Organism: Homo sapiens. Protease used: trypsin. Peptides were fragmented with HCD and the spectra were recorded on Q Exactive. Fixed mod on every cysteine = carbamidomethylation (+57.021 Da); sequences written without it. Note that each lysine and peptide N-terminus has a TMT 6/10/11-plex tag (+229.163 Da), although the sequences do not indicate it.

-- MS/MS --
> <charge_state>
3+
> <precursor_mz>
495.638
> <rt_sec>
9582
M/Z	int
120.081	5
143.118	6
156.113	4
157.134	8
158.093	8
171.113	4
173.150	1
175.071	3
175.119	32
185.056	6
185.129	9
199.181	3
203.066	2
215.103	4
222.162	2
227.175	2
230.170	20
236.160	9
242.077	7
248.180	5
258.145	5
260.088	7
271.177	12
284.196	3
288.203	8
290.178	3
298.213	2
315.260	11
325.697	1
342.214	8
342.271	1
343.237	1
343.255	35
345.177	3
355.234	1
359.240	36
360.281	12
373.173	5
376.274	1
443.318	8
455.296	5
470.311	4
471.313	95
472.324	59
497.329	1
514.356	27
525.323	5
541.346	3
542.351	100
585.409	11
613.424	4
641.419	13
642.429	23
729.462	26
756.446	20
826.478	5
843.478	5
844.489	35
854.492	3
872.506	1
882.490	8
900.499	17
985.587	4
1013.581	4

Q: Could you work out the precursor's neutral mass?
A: 1483.892 Da = 3 × (m/z − 1.00728).

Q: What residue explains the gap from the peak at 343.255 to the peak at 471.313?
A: The spacing comes out at 128.058. That corresponds to glutamine (Q), residue mass 128.059.

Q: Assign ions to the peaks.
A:
175.119  y1
288.203  y2
359.240  y3
472.324  y4
585.409  y5
642.429  y6
729.462  y7
844.489  y8
343.255  b1
471.313  b2
542.351  b3
641.419  b4
756.446  b5
843.478  b6
900.499  b7
1013.581  b8
158.093  y1-NH3
271.177  y2-NH3
342.214  y3-NH3
455.296  y4-NH3
826.478  y8-H2O
525.323  b3-NH3
882.490  b7-H2O
315.260  a1
443.318  a2
514.356  a3
613.424  a4
872.506  a7
985.587  a8
143.118  int. AV-CO
157.134  int. IA-CO
171.113  int. AV
175.071  int. DS-CO
185.056  int. DS-H2O
185.129  int. IA
199.181  int. LI-CO
203.066  int. DS
215.103  int. VD
227.175  int. LI
242.077  int. DSG-H2O
258.145  int. SGL
260.088  int. DSG
284.196  int. GLI
298.213  int. LIA
355.234  int. GLIA
373.173  int. AVDS
230.170  intact tag

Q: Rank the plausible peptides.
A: LQAVDSGLIALR [99%]

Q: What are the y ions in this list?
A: y1, y2, y3, y4, y5, y6, y7 and y8.